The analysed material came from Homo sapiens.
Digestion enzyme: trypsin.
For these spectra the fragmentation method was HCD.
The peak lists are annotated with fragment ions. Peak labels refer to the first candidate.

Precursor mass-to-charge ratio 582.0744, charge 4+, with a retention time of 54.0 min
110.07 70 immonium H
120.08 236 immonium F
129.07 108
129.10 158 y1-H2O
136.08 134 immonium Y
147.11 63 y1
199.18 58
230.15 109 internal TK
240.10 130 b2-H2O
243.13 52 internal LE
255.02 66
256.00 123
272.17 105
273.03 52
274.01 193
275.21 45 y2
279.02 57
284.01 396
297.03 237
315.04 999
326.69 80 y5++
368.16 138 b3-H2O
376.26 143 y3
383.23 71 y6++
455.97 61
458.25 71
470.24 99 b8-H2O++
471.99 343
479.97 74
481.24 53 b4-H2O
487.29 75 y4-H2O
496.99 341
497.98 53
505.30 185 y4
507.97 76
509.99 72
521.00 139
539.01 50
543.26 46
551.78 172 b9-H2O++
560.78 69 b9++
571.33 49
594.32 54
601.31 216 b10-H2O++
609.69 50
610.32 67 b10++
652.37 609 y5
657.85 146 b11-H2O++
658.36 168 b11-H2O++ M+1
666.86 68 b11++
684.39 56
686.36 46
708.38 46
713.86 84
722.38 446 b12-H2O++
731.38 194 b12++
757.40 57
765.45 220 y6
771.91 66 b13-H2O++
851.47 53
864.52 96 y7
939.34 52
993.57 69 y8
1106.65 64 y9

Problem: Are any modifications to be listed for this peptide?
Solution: No, none to report.

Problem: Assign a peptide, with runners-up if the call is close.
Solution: EQQILHAHYVLEVLFETKK (confidence 0.99)